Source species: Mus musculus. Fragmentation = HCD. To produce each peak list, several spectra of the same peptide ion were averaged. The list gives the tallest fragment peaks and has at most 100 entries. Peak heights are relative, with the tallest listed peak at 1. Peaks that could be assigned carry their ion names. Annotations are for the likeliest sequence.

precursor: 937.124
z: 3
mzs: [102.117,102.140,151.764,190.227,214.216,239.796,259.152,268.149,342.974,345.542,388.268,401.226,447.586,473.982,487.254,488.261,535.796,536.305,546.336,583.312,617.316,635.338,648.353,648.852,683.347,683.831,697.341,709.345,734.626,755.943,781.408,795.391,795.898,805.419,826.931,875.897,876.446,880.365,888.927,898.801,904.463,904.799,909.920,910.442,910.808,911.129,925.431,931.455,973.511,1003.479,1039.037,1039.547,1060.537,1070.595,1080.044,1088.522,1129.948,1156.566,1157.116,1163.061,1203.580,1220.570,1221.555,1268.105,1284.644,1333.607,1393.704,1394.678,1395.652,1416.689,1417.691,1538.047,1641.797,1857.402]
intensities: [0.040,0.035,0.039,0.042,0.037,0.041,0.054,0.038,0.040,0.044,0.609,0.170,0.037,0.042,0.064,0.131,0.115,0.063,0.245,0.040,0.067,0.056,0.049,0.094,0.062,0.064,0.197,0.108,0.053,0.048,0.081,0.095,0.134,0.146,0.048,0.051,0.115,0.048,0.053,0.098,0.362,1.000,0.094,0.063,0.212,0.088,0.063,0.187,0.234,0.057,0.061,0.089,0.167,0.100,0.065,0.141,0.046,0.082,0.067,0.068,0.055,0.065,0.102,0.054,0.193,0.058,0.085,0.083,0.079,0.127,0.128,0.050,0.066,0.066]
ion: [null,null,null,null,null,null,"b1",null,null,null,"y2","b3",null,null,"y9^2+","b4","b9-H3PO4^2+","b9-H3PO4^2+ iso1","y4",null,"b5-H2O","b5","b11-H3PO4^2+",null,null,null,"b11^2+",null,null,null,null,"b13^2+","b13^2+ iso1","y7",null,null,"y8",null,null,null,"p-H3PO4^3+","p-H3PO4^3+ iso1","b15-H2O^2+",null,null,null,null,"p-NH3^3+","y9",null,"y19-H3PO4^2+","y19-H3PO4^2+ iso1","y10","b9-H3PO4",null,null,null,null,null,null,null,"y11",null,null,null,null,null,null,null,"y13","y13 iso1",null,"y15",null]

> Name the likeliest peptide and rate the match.
[+144.1021]-NAASFPLRS[+79.9663]PQPVC[+57.0215]SPAGSDGTPK[+144.1021] [99%]

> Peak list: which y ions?
y2, y4, y7, y8, y9, y10, y11, y13 and y15.

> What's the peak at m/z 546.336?
The ion at m/z 546.336 is y4, corresponding to the last 4 residues (GTPK), charge 1+.

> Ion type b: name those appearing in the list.
b1, b3, b4, b5, b11 and b13.

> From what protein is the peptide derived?
Nipped-B-like protein (Nipbl, Q6KCD5), residues 266 to 289.